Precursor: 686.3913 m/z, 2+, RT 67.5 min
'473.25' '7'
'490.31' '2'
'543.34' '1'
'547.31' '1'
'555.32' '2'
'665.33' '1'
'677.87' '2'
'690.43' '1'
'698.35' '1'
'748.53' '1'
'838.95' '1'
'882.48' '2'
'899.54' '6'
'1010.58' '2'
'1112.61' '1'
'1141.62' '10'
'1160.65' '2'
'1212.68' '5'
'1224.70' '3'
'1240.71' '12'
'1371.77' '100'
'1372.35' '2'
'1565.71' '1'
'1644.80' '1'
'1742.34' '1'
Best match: FPLDPQLAKMVI (confident, 99%)
Mods: none
Monoisotopic mass: 1370.7632 Da
Mass error: +3.5 ppm
Source protein: ATP-dependent RNA helicase DHX15 (DHX15, O43143)
Species: Homo sapiens
Residues the ladder does not order: P2-D4, P5-Q6, L7-A8
Marked peaks: 490.31 y4; 899.54 y8; 1224.70 y11 +PLD; 473.25 b4; 698.35 b6 +PQ; 882.48 b8 +LA; 1010.58 b9 +K; 1141.62 b10 +M; 1240.71 b11 +V; 555.32 y10-18(2+); 1212.68 a11; 677.87 precursor-17(2+); 1371.77 precursor

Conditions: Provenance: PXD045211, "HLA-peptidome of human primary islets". The sample under study is from Homo sapiens. Recorded for this sample: material: pancreatic islets; clinical group: non-diabetic donor; treatment: none (untreated); extract: HLA class I-bound peptides (W6/32 immunoprecipitation). Data were acquired on peptides that had not been treated with a protease. Mass spectrometer: timsTOF SCP.